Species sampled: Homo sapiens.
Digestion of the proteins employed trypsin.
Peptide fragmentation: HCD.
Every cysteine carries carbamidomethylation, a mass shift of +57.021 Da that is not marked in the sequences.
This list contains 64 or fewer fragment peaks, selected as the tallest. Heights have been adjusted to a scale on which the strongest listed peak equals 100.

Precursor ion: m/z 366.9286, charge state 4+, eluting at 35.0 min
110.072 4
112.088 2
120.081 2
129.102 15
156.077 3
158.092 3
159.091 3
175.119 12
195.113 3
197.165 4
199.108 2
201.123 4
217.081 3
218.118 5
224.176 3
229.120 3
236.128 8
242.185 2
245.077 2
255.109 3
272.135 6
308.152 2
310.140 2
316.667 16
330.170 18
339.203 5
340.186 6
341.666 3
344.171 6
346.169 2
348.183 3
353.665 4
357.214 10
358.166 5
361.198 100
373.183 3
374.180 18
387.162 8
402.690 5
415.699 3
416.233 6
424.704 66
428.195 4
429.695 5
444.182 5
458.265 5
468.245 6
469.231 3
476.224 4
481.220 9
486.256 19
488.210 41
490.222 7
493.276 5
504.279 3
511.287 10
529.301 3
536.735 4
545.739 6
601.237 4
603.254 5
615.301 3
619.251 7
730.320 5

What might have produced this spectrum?
KLDEMTDRDWR
Chance of being right: 99%

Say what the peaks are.
  175.119 y(1)
  361.198 y(2)
  476.224 y(3)
  316.667 y(4)++
  374.180 y(5)++
  424.704 y(6)++
  490.222 y(7)++
  242.185 b(2)
  357.214 b(3)
  486.256 b(4)
  158.092 y(1)-NH3
  344.171 y(2)-NH3
  615.301 y(4)-NH3
  308.152 y(4)-NH3++
  730.320 y(5)-NH3
  415.699 y(6)-H2O++
  481.220 y(7)-H2O++
  545.739 y(8)-H2O++
  603.254 y(9)-H2O++
  224.176 b(2)-H2O
  339.203 b(3)-H2O
  340.186 b(3)-NH3
  468.245 b(4)-H2O
  469.231 b(4)-NH3
  201.123 int(LD-CO)
  217.081 int(TD)
  229.120 int(LD)
  245.077 int(DE)
  272.135 int(DR)
  373.183 int(TDR)
  387.162 int(DRD)
  488.210 int(TDRD)
  112.088 immonium R-NH3
  159.091 immonium W